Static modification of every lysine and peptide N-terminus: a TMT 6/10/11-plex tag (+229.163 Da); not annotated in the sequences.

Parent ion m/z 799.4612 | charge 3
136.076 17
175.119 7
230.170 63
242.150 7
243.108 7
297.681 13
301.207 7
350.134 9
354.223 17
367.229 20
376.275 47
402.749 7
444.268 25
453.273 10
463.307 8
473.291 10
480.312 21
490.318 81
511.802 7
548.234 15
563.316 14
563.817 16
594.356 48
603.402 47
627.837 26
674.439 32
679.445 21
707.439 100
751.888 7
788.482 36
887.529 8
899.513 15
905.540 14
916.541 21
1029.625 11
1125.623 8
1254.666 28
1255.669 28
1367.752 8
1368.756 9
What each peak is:
mz,ion
376.275,y1
490.318,y2
603.402,y3
674.439,y4
788.482,y5
916.541,y6
1029.625,y7
367.229,b1
480.312,b2
594.356,b3
297.681,b3(2+)
707.439,b4
354.223,b4(2+)
402.749,b5(2+)
905.540,b6
453.273,b6(2+)
1125.623,b8
563.316,b8(2+)
1254.666,b9
627.837,b9(2+)
1367.752,b10
473.291,y2-17
899.513,y6-17
887.529,b6-18
444.268,b6-18(2+)
679.445,a4
242.150,internal-IQ
243.108,internal-QN
350.134,internal-YGE
548.234,internal-PTYGE
136.076,immonium Y
230.170,whole tag
563.817,b8(2+) iso1
1255.669,b9 iso1
1368.756,b10 iso1
Potential peptides:
1. HINLPTYGEIIQNAINK (99%)
Modifications: only the fixed ones
Mass error: -0.5 ppm
Cleavages seen: 15 of 16
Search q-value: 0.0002
From protein: Isocitric dehydrogenase subunit beta (Idh3b, Q9VD58)
Position in protein: 324-340
Order taken from the database: Y7-G8

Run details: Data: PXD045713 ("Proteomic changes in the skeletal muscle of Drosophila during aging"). Derived from Drosophila melanogaster. Thoraces (50 per sample) homogenised in 8 M urea, LysC/trypsin digestion, TMT 10-plex labelling, pooled, basic pH reverse-phase fractionation, acidic pH C18 nanoLC-MS/MS on Orbitrap Fusion, data-dependent HCD. Sample conditions: run type: fraction series; strain: w1118; material: thorax (skeletal muscle), male; mixed conditions: age 1 week and 8 weeks; fraction: 10. The peptides come from proteins digested with trypsin. The mass spectrometer used was Orbitrap Fusion, with HCD as the fragmentation method.